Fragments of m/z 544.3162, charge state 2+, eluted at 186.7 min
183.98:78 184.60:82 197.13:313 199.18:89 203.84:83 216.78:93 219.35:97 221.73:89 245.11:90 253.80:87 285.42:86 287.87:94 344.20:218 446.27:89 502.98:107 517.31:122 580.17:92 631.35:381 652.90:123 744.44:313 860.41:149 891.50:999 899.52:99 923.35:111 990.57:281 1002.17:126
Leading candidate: PVFLNALTGR
P(correct): 0.99
Modifications: none | Chemical formula: C50H82N14O13 | Error: -0.7 ppm | Explained intensity: 60% | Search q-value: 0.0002 | Protein match: Protein translocase subunit SecA (secA, Q8KD18) | Protein's organism: Chlorobaculum tepidum | Observed mass: 1086.618 Da | Residues the ladder does not order: L7-R10
Fragment annotation:
m/z 891.50: y(8)
m/z 631.35: y(6)
m/z 197.13: b(2)
m/z 744.44: y(7)
m/z 990.57: y(9)
m/z 344.20: b(3)
m/z 517.31: y(5)
m/z 446.27: y(4)

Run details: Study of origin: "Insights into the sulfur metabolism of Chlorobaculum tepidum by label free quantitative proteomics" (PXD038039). The sample comes from Chlorobaculum tepidum TLS. Recorded for this sample: material: whole cell lysate; time: 40 hours post incubation. The digestion used trypsin. These are HCD spectra.